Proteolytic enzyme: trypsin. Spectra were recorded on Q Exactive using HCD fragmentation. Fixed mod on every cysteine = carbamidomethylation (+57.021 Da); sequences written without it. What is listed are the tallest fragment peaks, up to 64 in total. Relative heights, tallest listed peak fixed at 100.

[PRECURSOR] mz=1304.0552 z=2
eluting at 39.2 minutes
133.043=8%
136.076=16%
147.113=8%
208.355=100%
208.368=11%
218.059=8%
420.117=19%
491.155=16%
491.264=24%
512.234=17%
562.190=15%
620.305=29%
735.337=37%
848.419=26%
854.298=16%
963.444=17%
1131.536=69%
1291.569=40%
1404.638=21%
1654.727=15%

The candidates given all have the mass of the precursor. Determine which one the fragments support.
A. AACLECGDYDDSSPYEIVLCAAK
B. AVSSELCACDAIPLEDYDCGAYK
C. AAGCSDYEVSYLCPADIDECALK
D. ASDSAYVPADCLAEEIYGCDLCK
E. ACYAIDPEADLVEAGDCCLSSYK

C (AAGCSDYEVSYLCPADIDECALK).

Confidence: high, 99%
Fragment assignments:
- 133.04: imm C(cam)
- 136.08: imm Y
- 147.11: y1
- 218.06: internal GC
- 420.12: internal GCSD
- 491.26: y4
- 512.23: internal PADID
- 562.19: b6
- 620.31: y5
- 735.34: y6
- 848.42: y7
- 854.30: b8
- 963.44: y8
- 1131.54: y10
- 1291.57: y11
- 1404.64: y12
- 1654.73: y14